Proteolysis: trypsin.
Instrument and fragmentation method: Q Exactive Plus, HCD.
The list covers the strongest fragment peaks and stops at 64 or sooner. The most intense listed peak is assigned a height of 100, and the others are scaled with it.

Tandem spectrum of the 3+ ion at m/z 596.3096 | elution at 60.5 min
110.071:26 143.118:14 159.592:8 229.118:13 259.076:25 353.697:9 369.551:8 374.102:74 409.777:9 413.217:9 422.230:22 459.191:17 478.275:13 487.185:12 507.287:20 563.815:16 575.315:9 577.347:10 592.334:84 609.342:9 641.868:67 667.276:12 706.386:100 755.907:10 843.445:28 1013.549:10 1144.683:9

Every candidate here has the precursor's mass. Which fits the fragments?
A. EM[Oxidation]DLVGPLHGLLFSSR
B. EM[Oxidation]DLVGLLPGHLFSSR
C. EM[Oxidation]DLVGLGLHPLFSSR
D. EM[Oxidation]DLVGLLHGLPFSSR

C: EM[Oxidation]DLVGLGLHPLFSSR. For the b and y ions, the match counts are 5 for A, 7 for B, 11 for C and 8 for D.

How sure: 0.99
Peak identities: H immonium (110.07) | DL internal (229.12) | b_2-H2O (259.08) | y_6++ (353.70) | b_3-H2O (374.10) | y_7-H2O++ (413.22) | y_7++ (422.23) | b_4-H2O (487.19) | y_9++ (507.29) | y_10++ (563.82) | y_11++ (592.33) | y_5 (609.34) | y_12++ (641.87) | y_6 (706.39) | y_14++ (755.91) | y_7 (843.45) | y_9 (1013.55)